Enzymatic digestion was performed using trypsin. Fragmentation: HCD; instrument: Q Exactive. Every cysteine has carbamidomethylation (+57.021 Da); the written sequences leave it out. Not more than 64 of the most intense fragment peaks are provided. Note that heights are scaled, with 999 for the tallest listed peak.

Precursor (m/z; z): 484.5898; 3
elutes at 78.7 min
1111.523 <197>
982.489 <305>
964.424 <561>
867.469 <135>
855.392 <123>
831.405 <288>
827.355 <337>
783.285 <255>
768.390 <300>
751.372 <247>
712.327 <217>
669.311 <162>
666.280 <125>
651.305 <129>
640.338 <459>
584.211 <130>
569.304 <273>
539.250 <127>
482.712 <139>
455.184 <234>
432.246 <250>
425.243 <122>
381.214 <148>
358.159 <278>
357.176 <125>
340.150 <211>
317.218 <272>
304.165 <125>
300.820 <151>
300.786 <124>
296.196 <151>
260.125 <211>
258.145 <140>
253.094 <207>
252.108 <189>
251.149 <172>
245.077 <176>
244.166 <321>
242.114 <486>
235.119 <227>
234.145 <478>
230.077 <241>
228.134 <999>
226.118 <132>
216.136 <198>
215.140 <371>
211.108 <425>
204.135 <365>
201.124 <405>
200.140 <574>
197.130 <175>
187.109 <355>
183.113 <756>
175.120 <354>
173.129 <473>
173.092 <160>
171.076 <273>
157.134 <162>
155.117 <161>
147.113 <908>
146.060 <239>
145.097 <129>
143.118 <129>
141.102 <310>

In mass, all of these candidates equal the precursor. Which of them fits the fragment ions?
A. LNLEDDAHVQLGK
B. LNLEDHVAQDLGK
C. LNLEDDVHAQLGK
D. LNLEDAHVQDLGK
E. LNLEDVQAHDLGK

Candidate E, LNLEDVQAHDLGK. How many b and y ions does each candidate match? 7 for A, 8 for B, 7 for C, 8 for D and 11 for E.

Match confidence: 99%
What each peak is:
147.11,y1
187.11,y2-17
200.14,a2
204.14,y2
211.11,b2-17
228.13,b2
317.22,y3
340.15,internal LED-18
357.18,internal NLE
358.16,internal LED
432.25,y4
569.30,y5
640.34,y6
751.37,y7-17
768.39,y7
867.47,y8
982.49,y9
1111.52,y10